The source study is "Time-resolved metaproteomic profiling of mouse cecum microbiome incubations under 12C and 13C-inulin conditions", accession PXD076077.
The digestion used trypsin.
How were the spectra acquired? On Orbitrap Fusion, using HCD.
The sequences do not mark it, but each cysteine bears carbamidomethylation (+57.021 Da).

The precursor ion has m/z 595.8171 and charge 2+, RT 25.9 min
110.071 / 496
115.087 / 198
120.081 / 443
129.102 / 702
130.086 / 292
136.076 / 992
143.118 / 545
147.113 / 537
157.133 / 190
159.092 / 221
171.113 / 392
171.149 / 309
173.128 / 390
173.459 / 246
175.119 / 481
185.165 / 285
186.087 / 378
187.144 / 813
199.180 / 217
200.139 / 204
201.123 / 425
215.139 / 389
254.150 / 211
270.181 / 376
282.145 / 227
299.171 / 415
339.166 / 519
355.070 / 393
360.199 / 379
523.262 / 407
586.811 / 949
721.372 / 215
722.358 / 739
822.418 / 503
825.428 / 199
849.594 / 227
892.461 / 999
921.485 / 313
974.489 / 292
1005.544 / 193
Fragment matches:
imm. Y 136.076
y_1 175.119
b_2 186.087
b_3-NH3 282.145
b_3 299.171
b_4-NH3 339.166
y_3 360.199
y_4 523.262
p-H2O 2+ 586.811
y_6 722.358
y_8 892.461
y_9 1005.544
Proposed sequence: QGIGLQAYGQR
Certainty: very high, 99%
PTMs: none
Chemical formula: C51H83N17O16
Measured neutral mass: 1189.620 Da
Residues the ladder does not order: Q1-G2, G4-L5, Q6-A7, G9-Q10